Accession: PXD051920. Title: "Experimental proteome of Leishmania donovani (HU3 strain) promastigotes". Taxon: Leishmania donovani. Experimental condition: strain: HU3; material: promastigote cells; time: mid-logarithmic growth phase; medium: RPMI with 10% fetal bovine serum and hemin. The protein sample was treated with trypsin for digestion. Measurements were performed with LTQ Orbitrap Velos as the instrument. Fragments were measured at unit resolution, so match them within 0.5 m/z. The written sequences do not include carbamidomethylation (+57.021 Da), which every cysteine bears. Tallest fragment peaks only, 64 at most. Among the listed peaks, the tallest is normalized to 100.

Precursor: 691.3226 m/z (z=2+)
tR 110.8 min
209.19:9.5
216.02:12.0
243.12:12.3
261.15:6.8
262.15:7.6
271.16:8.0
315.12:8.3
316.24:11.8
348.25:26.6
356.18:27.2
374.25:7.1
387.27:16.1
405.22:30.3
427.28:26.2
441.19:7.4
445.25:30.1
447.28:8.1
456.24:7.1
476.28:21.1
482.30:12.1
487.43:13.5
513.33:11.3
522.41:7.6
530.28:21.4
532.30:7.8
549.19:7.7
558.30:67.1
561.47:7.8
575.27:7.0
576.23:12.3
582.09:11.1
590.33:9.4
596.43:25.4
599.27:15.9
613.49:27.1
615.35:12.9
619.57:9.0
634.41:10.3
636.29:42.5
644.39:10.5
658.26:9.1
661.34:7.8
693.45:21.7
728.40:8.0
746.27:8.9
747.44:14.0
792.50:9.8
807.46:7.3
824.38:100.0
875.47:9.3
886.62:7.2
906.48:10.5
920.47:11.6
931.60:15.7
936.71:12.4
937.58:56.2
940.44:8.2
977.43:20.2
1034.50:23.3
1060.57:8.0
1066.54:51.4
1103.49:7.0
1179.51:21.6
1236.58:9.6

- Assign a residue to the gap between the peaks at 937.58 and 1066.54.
  The residue mass of glutamate (E) is 129.04, which matches the gap of 128.96.

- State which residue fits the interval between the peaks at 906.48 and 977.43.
  Gap: 70.95 | Match: alanine (A) | Residue mass: 71.04

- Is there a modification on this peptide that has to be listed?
  No modification to report.

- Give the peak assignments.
  261.15: y2 +NK, 348.25: y3 +S, 405.22: y4 +G, 476.28: y5 +A, 636.29: y6 +C, 693.45: y7 +G, 824.38: y8 +M, 937.58: y9 +L, 1066.54: y10 +E, 1179.51: y11 +L, 590.33: y11++, 316.24: b3 +AML, 445.25: b4 +E, 558.30: b5 +L, 746.27: b7 +MG, 906.48: b8 +C, 977.43: b9 +A, 1034.50: b10 +G, 243.12: y2-H2O, 387.27: y4-H2O, 807.46: y8-NH3, 920.47: y9-NH3, 427.28: b4-H2O, 728.40: b7-H2O, 1103.49: b11-H2O, 530.28: a5, 661.34: a6

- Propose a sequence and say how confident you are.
  AMLELMGCAGSNK (prob. 99%)

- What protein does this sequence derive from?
  3-hydroxy-3-methylglutaryl coenzyme A reductase (LDBPK_303230, A0A3S7X3U0), residues 374 to 386; the same sequence is also encoded elsewhere (other genes: 2).

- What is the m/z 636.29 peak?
  That peak, m/z 636.29, is y6: the last 6 residues (CAGSNK), charge 1+.